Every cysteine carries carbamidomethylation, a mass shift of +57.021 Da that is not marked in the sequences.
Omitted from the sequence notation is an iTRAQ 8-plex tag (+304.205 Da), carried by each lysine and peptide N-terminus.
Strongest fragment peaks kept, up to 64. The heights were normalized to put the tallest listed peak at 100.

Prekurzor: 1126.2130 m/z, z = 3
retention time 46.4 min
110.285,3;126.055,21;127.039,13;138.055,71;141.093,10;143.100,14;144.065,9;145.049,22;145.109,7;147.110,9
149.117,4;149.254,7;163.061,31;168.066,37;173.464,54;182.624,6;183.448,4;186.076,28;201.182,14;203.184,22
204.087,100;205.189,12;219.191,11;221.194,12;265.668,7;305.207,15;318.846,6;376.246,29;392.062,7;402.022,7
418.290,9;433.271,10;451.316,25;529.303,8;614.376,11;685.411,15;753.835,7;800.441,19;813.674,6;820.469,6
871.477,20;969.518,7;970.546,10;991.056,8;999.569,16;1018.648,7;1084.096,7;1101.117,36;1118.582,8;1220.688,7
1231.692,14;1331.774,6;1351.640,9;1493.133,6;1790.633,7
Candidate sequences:
* AGPN(+1378.48)GTLLVADAYK | 0.90
PTMs: an N-glycan of composition HexNAc2Hex6 on N4
Calculated monoisotopic mass: 3375.6164 Da
Error: +0.2 ppm
Assigned peaks:
| m/z | ion |
|---|---|
| 138.06 | HexNAc fragment |
| 144.07 | HexNAc fragment |
| 168.07 | HexNAc-2H2O |
| 186.08 | HexNAc-H2O |
| 204.09 | HexNAc |
| 376.25 | b1 |
| 433.27 | b2 |
| 451.32 | y1 |
| 614.38 | y2 |
| 685.41 | y3 |
| 800.44 | y4 |
| 871.48 | y5 |
| 970.55 | y6 |
| 999.57 | Y0++ |
| 1101.12 | Y1++ |

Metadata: Source species: Sus scrofa domesticus. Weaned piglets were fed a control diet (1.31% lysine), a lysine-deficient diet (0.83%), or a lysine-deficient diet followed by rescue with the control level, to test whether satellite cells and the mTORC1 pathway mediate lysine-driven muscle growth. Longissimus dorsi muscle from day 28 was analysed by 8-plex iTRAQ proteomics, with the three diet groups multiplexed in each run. Experimental condition: run type: fraction series; strain: Duroc x Landrace x Large White crossbred; material: longissimus dorsi skeletal muscle; multiplexed diets: control (1.31% lysine), lysine deficiency (0.83% lysine), lysine rescue, pooled reference; fraction: 14. Protease: trypsin. Peptides were fragmented with HCD and the spectra were recorded on Orbitrap Fusion.